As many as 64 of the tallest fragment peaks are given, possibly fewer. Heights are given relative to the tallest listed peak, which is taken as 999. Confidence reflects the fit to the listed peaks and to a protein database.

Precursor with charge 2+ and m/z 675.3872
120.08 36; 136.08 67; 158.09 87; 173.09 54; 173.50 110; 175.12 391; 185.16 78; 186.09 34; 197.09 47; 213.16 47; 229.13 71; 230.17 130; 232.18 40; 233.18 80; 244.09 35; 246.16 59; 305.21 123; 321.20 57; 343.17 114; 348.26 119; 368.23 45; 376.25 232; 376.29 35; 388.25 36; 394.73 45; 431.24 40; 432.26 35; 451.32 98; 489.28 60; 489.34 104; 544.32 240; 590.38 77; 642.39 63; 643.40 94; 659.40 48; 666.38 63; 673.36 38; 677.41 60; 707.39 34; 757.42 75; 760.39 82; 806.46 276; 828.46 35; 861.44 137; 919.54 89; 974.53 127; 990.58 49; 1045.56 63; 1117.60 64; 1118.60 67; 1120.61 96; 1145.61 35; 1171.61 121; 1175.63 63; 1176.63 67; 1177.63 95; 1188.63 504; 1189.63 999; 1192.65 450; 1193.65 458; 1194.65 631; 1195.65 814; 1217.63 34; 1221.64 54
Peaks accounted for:
m/z 175.12: y1+ +R
m/z 246.16: y2+ +A
m/z 431.24: y4+ +AN
m/z 544.32: y5+ +L
m/z 673.36: y6+ +E
m/z 760.39: y7+ +S
m/z 861.44: y8+ +T
m/z 974.53: y9+ +L
m/z 376.25: b1+ +(tmtpro)-A
m/z 489.34: b2+ +L
m/z 590.38: b3+ +T
m/z 677.41: b4+ +S
m/z 806.46: b5+ +E
m/z 919.54: b6+ +L
m/z 990.58: b7+ +A
m/z 158.09: y1-NH3+
m/z 229.13: y2-NH3+
m/z 343.17: y3-NH3+
m/z 659.40: b4-H2O+
m/z 348.26: a1+
m/z 666.38: prec-H2O++
m/z 305.21: whole tag
Suggested sequence: (tmtpro)-ALTSELANAR (0.99)
Chemical formula: C51[13C]7H101N15[15N]2O19 | Monoisotopic mass: 1348.7635 Da | Precursor mass error: -2.7 ppm | Bonds covered: 9 of 9 | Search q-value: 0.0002 | From protein: Moesin (Msn, O35763) | Position in protein: 524-533 | Organism: Rattus norvegicus | Precursor neutral mass: 1348.760 Da | Residues the ladder does not order: none

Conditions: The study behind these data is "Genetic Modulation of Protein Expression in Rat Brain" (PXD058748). The biological source of the sample is Rattus norvegicus. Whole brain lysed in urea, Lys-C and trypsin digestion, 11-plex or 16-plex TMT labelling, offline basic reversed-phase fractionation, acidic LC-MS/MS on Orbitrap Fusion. Proteins were digested with trypsin. Tandem mass spectra were obtained on Orbitrap Fusion by means of HCD fragmentation.